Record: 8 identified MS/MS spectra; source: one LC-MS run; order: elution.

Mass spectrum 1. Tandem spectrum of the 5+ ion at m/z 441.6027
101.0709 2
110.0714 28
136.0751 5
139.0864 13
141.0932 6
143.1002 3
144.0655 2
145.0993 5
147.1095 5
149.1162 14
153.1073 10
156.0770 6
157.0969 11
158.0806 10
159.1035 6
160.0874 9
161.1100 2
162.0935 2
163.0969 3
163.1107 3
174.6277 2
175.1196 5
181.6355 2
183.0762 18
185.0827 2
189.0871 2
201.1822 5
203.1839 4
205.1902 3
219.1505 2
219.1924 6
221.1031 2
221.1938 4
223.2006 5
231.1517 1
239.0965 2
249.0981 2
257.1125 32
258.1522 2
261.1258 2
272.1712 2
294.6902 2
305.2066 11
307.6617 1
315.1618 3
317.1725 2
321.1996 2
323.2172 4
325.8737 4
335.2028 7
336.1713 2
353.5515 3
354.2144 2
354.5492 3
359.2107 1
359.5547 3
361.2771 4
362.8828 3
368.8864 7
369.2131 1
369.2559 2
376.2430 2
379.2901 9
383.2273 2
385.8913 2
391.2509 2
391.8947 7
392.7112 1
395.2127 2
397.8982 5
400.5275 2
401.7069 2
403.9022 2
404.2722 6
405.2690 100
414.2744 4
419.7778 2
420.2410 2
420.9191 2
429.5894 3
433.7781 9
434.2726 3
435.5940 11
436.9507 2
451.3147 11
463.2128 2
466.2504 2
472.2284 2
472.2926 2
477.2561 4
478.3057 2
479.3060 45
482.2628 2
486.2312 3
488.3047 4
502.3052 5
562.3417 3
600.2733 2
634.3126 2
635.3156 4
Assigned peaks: y1 +R at 175.1196 | b2 +[iTRAQ8plex]-GD at 477.2561 | b3 2+ +H at 307.6617 | b4 2+ +G at 336.1713 | b6 2+ +YH at 486.2312 | b8 3+ +LD at 400.5275 | y2-CH4SO at 258.1522 | y3-CH4SO at 395.2127 | y4-CH4SO at 466.2504 | y4-NH3 2+ at 257.1125 | imm Q at 101.0709 | imm H at 110.0714 | imm Y at 136.0751
Call: [iTRAQ8plex]-GDHGYHLDAEM[Oxidation]QAHM[Oxidation]R (confidence 0.90)
Source protein: Endoplasmic reticulum transmembrane protein (C7M84_006418, A0A423TF23); Residues: 83-98; Order taken from the database: G1-D2, Y5-H6, L7-D8, A9-M15

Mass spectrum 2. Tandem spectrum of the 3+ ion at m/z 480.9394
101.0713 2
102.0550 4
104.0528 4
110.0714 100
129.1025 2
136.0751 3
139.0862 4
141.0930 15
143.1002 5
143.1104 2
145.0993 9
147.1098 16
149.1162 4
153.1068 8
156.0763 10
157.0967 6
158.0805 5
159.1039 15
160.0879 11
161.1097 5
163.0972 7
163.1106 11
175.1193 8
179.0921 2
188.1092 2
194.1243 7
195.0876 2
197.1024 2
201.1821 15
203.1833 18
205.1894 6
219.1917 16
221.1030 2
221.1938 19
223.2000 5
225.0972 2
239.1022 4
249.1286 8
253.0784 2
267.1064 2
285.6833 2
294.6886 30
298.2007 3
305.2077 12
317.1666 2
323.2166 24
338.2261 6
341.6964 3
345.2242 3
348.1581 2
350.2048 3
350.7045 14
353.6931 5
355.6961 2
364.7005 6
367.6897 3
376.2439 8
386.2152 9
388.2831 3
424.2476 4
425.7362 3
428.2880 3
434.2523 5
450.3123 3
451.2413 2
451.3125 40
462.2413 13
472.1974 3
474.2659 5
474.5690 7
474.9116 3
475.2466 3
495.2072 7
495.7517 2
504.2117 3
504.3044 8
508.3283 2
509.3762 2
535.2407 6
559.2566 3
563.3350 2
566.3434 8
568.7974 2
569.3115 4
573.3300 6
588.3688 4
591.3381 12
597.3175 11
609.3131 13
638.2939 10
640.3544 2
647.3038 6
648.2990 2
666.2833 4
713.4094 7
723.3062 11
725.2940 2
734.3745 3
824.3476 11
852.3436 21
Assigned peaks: y1 +K[iTRAQ8plex] at 451.3125 | y2 +D at 566.3434 | y3 +F at 713.4094 | y4 2+ +H at 425.7362 | b1 +[iTRAQ8plex]-A at 376.2439 | b2 +Q at 504.3044 | b3 +S at 591.3381 | b4 2+ +H at 364.7005 | b6 2+ +FD at 495.7517 | b3-H2O at 573.3300 | b4-H2O 2+ at 355.6961 | a3 at 563.3350 | imm Q at 101.0713 | imm H at 110.0714 | whole tag at 305.2077
Call: [iTRAQ8plex]-AQSHFDK[iTRAQ8plex] (confidence 0.98)
Source protein: Midasin (C7M84_014008, A0A3R7NVK2); Residues: 3875-3881; Order taken from the database: none

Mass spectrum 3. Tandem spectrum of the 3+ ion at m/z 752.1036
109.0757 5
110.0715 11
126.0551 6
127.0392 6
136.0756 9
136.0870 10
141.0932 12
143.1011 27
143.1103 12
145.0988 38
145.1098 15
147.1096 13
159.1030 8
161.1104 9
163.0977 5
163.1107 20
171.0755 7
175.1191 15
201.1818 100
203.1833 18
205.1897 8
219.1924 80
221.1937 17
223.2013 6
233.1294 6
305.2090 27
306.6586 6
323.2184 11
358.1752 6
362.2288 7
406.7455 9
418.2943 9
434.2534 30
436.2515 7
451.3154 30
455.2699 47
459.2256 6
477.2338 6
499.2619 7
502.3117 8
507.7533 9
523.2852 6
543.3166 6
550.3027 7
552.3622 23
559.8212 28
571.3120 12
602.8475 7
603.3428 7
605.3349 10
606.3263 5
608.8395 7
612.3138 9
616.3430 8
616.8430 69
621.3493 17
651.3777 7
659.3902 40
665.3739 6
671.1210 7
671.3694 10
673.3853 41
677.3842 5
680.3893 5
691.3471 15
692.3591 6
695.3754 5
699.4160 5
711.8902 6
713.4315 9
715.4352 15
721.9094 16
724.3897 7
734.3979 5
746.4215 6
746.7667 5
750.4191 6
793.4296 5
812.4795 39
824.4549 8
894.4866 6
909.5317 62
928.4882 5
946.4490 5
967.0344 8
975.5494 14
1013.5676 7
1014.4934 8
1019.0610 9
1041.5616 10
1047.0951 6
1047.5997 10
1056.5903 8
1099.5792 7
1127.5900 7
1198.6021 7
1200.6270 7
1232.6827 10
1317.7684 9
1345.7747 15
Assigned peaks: y1 +K[iTRAQ8plex] at 451.3154 | y2 +T at 552.3622 | y3 +Y at 715.4352 | y4 +P at 812.4795 | y4 2+ at 406.7455 | y5 +P at 909.5317 | y5 2+ at 455.2699 | b1 +[iTRAQ8plex]-E at 434.2534 | b2 +H at 571.3120 | b3 2+ +K[iTRAQ8plex] at 502.3117 | b4 2+ +D at 559.8212 | b5 +N at 1232.6827 | b5 2+ at 616.8430 | b6 +L at 1345.7747 | b6 2+ at 673.3853 | b7 2+ +P at 721.9094 | a2 at 543.3166 | a6 at 1317.7684 | p-NH3 3+ at 746.4215 | int. PPY at 358.1752 | int. PPYT at 459.2256 | imm H at 110.0715 | imm Y at 136.0756 | whole tag at 305.2090
Call: [iTRAQ8plex]-EHK[iTRAQ8plex]DNLPPYTK[iTRAQ8plex] (confidence 0.99)
Order taken from the database: none

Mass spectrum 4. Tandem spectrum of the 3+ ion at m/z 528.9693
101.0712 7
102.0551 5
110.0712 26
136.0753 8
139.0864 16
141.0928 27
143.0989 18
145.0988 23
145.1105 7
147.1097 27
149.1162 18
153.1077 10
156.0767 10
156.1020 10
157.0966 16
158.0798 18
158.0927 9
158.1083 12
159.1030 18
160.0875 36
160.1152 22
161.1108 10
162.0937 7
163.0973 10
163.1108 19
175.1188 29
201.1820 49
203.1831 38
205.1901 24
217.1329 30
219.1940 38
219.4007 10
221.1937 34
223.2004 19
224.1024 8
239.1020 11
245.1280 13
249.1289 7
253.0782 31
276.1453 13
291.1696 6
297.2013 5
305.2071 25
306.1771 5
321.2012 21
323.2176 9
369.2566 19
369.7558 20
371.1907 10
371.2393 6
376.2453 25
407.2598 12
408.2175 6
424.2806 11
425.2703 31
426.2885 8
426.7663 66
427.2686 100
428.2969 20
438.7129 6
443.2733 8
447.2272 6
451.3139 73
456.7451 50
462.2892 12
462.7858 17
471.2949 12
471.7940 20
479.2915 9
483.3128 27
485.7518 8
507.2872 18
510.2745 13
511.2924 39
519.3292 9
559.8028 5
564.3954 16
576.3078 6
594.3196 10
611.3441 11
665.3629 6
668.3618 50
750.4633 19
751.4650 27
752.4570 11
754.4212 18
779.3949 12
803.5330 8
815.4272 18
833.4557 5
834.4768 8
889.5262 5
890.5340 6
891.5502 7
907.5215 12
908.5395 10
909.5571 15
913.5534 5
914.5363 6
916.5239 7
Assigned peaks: y1 +K[iTRAQ8plex] at 451.3139 | y2 +L at 564.3954 | b1 +[iTRAQ8plex]-A at 376.2453 | b2 +M at 507.2872 | b3 +S at 594.3196 | b4 +A at 665.3629 | b5 +N at 779.3949 | b3-H2O at 576.3078 | a2 at 479.2915 | imm Q at 101.0712 | whole tag at 305.2071
Call: [iTRAQ8plex]-AMSANNQLK[iTRAQ8plex] (confidence 0.90)
Source protein: Putative myosin heavy chain, non-muscle-like (C7M84_023302, A0A3R7MQU7); Residues: 832-840; Order taken from the database: N6-Q7

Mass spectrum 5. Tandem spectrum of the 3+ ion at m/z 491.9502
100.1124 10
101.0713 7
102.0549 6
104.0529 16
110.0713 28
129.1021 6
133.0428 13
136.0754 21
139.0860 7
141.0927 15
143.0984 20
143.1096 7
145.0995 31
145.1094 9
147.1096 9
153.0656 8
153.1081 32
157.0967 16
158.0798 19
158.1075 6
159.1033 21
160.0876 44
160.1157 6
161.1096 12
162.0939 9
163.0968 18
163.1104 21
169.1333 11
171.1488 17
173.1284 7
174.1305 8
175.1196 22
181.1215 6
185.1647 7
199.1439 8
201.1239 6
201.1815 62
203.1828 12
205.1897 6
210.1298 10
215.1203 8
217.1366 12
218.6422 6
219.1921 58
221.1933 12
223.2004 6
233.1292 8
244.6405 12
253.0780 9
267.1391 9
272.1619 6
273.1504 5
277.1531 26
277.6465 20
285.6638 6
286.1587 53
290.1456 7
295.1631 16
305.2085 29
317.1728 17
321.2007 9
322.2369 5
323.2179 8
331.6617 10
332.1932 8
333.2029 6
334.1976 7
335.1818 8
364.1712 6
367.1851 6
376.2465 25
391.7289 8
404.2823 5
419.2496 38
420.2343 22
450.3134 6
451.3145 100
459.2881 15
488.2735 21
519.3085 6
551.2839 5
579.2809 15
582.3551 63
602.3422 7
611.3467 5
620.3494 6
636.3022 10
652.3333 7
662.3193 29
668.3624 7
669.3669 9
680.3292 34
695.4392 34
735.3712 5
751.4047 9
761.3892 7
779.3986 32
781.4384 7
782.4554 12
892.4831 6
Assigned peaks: y1 +K[iTRAQ8plex] at 451.3145 | y2 +M at 582.3551 | y3 +I at 695.4392 | b1 +[iTRAQ8plex]-N at 419.2496 | b2 +C[Carbamidomethyl] at 579.2809 | b3 +T at 680.3292 | b4 +V at 779.3986 | b5 +I at 892.4831 | b3-H2O at 662.3193 | b4-H2O at 761.3892 | a2 at 551.2839 | a3 at 652.3333 | a4 at 751.4047 | imm M at 104.0529 | imm C(cam) at 133.0428 | whole tag at 305.2085
Call: [iTRAQ8plex]-NC[Carbamidomethyl]TVIMK[iTRAQ8plex] (confidence 0.99)
Source protein: Xylose isomerase (C7M84_007987, A0A3R7PJ76); Residues: 587-593; Order taken from the database: none

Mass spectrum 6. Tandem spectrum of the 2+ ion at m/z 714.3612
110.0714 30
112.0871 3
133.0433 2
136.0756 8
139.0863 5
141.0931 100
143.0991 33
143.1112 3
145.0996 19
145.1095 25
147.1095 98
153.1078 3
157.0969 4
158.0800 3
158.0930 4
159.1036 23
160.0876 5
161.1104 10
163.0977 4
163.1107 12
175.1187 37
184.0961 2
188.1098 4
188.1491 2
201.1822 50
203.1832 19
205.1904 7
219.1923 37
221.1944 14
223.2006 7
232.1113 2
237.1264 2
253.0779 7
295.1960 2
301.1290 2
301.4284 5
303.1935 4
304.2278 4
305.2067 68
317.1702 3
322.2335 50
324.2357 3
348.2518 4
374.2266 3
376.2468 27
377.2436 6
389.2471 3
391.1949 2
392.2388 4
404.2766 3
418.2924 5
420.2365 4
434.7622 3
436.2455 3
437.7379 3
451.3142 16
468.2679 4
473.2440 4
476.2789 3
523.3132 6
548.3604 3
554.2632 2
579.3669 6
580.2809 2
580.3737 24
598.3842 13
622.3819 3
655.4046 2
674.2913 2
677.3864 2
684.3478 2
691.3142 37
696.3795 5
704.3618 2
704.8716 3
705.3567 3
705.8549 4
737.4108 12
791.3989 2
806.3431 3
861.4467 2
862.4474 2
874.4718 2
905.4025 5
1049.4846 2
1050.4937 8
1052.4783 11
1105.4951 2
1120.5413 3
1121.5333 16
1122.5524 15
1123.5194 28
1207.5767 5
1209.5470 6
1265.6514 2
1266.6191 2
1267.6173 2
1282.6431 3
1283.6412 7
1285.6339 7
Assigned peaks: y1 +R at 175.1187 | y3 +TD at 391.1949 | y4 +Y at 554.2632 | y5 +H at 691.3142 | y6 +D at 806.3431 | y7 +V at 905.4025 | y8 +F at 1052.4783 | b1 +[iTRAQ8plex]-A at 376.2468 | b2 +F at 523.3132 | b3 +V at 622.3819 | b4 +D at 737.4108 | b5 +H at 874.4718 | b5 2+ at 437.7379 | y1-NH3 at 158.0930 | y5-NH3 at 674.2913 | a1 at 348.2518 | p-H2O 2+ at 705.3567 | p-NH3 2+ at 705.8549 | imm H at 110.0714 | imm R-NH3 at 112.0871 | imm Y at 136.0756
Call: [iTRAQ8plex]-AFVDHYTDR (confidence 0.99)
Source protein: Asparagine--tRNA ligase, cytoplasmic (C7M84_014166, A0A423SUA7); Residues: 266-274; Order taken from the database: T7-D8

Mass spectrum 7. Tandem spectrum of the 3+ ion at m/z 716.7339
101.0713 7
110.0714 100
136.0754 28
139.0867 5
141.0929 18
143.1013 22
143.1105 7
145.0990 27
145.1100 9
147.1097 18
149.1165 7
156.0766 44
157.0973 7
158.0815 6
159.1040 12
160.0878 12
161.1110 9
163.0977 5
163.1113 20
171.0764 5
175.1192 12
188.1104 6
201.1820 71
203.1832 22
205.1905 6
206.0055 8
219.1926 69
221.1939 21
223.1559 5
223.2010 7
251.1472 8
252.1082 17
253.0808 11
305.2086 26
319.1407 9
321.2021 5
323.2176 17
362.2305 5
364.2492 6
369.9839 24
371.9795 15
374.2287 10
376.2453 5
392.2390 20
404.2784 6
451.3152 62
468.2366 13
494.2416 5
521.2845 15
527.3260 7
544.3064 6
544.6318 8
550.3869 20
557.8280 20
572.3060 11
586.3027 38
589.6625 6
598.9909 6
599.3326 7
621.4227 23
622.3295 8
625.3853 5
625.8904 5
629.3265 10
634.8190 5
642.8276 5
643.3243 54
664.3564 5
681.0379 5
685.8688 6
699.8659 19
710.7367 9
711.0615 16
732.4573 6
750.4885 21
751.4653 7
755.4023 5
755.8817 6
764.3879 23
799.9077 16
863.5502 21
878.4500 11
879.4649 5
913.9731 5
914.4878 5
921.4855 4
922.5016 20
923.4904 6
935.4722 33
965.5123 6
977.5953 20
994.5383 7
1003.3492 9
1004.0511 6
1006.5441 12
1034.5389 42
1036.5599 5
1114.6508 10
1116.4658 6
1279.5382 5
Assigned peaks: y1 +K[iTRAQ8plex] at 451.3152 | y2 +V at 550.3869 | y3 +A at 621.4227 | y5 +LE at 863.5502 | y6 +N at 977.5953 | y7 +H at 1114.6508 | y7 2+ at 557.8280 | b2 +[iTRAQ8plex]-SE at 521.2845 | b3 +T at 622.3295 | b5 +QQ at 878.4500 | b6 +G at 935.4722 | b7 +V at 1034.5389 | b8 2+ +H at 586.3027 | b9 2+ +N at 643.3243 | b10 2+ +L at 699.8659 | b11 2+ +E at 764.3879 | b12 2+ +A at 799.9077 | y4-H2O at 732.4573 | a1 at 364.2492 | a7 at 1006.5441 | p-NH3 3+ at 711.0615 | int. GV at 157.0973 | int. HN at 252.1082 | imm Q at 101.0713 | imm H at 110.0714
Call: [iTRAQ8plex]-SETQQGVHNLEAVK[iTRAQ8plex] (confidence 0.99)
Source protein: Phenylalanine--tRNA ligase, mitochondrial (C7M84_000384, A0A3R7MG93); Residues: 279-292; Order taken from the database: S1-E2

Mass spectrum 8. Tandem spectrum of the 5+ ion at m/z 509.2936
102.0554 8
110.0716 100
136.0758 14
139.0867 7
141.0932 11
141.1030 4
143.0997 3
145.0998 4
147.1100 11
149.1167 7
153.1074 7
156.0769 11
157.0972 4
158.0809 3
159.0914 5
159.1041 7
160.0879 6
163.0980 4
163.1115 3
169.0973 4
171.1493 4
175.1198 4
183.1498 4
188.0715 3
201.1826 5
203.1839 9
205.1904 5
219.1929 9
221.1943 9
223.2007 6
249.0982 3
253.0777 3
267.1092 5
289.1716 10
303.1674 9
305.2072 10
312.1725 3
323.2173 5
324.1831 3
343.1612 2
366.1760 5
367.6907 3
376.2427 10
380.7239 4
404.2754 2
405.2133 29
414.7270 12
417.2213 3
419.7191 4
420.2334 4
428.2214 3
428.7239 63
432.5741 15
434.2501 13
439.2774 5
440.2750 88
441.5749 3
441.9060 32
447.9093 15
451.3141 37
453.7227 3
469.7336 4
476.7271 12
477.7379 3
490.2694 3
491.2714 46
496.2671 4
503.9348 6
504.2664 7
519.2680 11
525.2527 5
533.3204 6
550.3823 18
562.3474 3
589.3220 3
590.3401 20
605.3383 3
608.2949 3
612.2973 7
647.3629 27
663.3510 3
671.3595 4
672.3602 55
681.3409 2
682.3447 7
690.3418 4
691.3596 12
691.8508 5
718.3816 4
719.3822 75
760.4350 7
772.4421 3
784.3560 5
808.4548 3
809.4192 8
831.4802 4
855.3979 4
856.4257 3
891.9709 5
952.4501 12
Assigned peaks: y1 +K[iTRAQ8plex] at 451.3141 | y2 +V at 550.3823 | y12 2+ at 772.4421 | b1 +[iTRAQ8plex]-E at 434.2501 | b2 +V at 533.3204 | b3 +N at 647.3629 | b4 +L at 760.4350 | b5 +A at 831.4802 | b15 2+ at 891.9709 | imm E at 102.0554
Call: [iTRAQ8plex]-EVNLAPAGAERPSADPIVK[iTRAQ8plex] (confidence 0.90)
Source protein: Xanthine dehydrogenase (C7M84_013571, A0A3R7NW33); Residues: 893-911; Order taken from the database: P6-A7, G8-D15, P16-I17

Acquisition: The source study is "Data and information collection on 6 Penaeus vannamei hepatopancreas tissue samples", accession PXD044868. The sample is from Penaeus vannamei. Conditions of this sample: material: hepatopancreas; treatment: white spot syndrome virus infection; time: 12 h post infection. The digest was prepared with trypsin. The peptides were measured on Q Exactive HF.